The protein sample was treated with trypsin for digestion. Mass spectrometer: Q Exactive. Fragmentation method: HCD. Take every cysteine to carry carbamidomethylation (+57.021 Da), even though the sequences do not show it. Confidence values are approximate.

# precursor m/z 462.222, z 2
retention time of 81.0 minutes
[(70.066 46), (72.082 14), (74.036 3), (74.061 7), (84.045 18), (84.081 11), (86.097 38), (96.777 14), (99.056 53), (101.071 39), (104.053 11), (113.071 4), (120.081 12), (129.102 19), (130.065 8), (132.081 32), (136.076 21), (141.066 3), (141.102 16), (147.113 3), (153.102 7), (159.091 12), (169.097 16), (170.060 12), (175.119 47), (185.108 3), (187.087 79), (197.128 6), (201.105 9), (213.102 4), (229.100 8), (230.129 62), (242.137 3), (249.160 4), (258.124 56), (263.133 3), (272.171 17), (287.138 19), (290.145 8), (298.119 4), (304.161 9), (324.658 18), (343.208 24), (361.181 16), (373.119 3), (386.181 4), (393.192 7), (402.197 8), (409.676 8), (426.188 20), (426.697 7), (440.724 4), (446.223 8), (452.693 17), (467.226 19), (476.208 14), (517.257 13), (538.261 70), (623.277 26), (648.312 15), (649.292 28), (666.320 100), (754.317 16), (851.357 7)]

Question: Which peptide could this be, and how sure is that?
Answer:
- AWQAYER	99%

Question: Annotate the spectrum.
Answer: imm E-H2O (84.05) | imm Q (101.07) | imm Y (136.08) | imm W (159.09) | y1 (175.12) | a2 (230.13) | b2 (258.12) | y2-NH3 (287.14) | y2 (304.16) | y5-H2O^2 (324.66) | b3 (386.18) | y3 (467.23) | y4 (538.26) | y5-H2O (648.31) | y5-NH3 (649.29) | y5 (666.32)